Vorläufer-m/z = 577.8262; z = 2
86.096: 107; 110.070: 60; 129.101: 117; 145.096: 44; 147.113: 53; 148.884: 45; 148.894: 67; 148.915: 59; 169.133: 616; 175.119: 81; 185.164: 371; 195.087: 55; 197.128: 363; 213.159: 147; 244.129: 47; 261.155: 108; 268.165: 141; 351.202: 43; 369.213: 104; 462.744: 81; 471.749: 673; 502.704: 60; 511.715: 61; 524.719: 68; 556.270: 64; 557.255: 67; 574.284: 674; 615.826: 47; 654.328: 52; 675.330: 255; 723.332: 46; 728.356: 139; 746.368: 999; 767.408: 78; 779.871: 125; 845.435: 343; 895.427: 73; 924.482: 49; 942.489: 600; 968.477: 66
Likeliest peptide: VLPVATPSENK, 0.99
Molecular formula: C51H87N13O17
Error: +3.1 ppm
Bonds covered: 7 of 10
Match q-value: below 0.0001
Source protein: Pre-rRNA processing protein (TGME49_225125, S8GF05)
Position in protein: 2114-2124
Measured neutral mass: 1153.638 Da
Order not shown by the fragments: V1-L2, P7-E9
Identified fragments:
147.113 → y1
261.155 → y2
574.284 → y5
675.330 → y6
746.368 → y7
845.435 → y8
942.489 → y9
471.749 → y9++
213.159 → b2
129.101 → y1-H2O
244.129 → y2-NH3
556.270 → y5-H2O
557.255 → y5-NH3
728.356 → y7-H2O
924.482 → y9-H2O
462.744 → y9-H2O++
185.164 → a2
169.133 → int PV-CO
197.128 → int PV
268.165 → int PVA
369.213 → int PVAT
86.096 → imm(L/I)

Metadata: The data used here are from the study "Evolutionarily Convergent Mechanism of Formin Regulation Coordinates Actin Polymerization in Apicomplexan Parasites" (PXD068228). Organism: Toxoplasma gondii ME49. Sample conditions: strain: ME49; extract: in-gel tryptic digest. Proteins were digested with trypsin. Recorded on Orbitrap Eclipse.